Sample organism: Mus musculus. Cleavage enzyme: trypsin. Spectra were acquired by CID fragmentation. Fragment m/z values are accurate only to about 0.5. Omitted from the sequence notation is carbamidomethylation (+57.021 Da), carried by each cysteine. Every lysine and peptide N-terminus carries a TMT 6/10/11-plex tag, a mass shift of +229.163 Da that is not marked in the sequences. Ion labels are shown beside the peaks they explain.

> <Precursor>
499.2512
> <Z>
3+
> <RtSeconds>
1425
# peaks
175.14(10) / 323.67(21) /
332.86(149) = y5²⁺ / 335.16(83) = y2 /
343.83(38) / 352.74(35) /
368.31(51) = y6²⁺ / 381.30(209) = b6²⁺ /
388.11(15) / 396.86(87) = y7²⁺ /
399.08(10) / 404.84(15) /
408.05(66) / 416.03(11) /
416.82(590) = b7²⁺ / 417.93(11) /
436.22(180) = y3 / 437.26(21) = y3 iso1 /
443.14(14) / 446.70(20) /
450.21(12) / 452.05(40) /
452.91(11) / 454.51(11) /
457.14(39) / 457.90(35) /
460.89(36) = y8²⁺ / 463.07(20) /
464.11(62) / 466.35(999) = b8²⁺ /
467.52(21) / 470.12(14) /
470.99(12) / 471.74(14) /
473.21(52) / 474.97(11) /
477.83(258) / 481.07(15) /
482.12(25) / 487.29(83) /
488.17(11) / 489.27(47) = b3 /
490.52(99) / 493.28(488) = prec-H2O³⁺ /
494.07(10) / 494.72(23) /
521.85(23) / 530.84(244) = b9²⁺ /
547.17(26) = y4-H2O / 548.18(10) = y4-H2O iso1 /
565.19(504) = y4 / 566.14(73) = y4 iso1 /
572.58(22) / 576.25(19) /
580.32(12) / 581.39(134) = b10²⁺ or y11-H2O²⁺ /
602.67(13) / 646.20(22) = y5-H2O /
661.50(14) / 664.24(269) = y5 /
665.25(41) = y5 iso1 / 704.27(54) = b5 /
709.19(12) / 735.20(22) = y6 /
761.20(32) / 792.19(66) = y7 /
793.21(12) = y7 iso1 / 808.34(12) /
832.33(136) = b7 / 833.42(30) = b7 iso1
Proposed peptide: SATSQGAVETCR
Posterior probability: 99%
Other contenders: none close
Modified residues: only the fixed ones; Mass error: +1.2 ppm; Bonds covered: 8 of 11; Organism: Mus musculus; Neutral mass: 1494.732 Da; Order not fixed by the main ion series: S1-T3, C11-R12